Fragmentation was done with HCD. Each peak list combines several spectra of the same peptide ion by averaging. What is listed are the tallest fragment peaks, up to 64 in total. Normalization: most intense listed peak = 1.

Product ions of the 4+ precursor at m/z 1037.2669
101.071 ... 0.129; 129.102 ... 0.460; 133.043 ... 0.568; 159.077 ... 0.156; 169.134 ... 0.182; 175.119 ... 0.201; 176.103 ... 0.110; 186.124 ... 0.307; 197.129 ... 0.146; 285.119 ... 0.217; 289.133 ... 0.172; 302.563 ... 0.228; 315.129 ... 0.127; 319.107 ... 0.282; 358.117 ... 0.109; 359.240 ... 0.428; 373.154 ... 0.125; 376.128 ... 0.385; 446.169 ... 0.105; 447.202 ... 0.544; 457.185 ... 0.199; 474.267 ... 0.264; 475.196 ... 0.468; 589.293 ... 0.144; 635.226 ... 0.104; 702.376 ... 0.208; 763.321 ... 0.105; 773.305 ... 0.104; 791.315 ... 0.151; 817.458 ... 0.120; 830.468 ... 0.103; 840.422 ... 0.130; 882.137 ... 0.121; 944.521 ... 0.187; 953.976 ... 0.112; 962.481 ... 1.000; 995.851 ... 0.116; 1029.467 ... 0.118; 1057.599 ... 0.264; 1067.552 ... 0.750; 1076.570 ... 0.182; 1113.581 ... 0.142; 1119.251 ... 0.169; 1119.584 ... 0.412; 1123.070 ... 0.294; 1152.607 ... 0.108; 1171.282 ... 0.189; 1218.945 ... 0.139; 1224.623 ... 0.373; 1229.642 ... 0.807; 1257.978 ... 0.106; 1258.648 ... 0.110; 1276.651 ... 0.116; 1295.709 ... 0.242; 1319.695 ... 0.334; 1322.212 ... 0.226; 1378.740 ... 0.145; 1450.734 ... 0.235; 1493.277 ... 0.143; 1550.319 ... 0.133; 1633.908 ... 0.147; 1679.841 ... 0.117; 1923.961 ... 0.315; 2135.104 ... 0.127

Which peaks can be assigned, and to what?
y1 (175.119), y3 (359.240), y4 (474.267), y5 (589.293), y6 (702.376), y7 (830.468), y8 (944.521), y9 (1057.599), y11 (1319.695), y12 (1450.734), y14 (1679.841), y14++ (840.422), y16 (1923.961), y16++ (962.481), y18++ (1067.552), y21++ (1229.642), y23++ (1322.212), y24++ (1378.740), y26++ (1493.277), y26+++ (995.851), y29+++ (1119.251), y31+++ (1171.282), y32+++ (1224.623), y34+++ (1276.651), b2 (159.077), b3 (319.107), b4 (376.128), b5 (475.196), b6 (635.226), b8 (791.315), y16-NH3++ (953.976), y19-NH3++ (1123.070), b4-H2O (358.117), b5-H2O (457.185), b8-H2O (773.305), a5 (447.202), a8 (763.321), int(PV-CO) (169.134), int(GK) (186.124), int(PV) (197.129), int(C[Carbamidomethyl]GVE) (446.169), imm. Q (101.071), imm. C(cam) (133.043), y29+++ M+1 (1119.584)

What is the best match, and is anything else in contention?
1) TGC[Carbamidomethyl]GVC[Carbamidomethyl]GVEQLNDIGKPVQPLPFTQMFDLNKLDDALR (confidence 99%)

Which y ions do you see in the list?
y1, y3, y4, y5, y6, y7, y8, y9, y11, y12, y14, y16, y18, y21, y23, y24, y26, y29, y31, y32 and y34.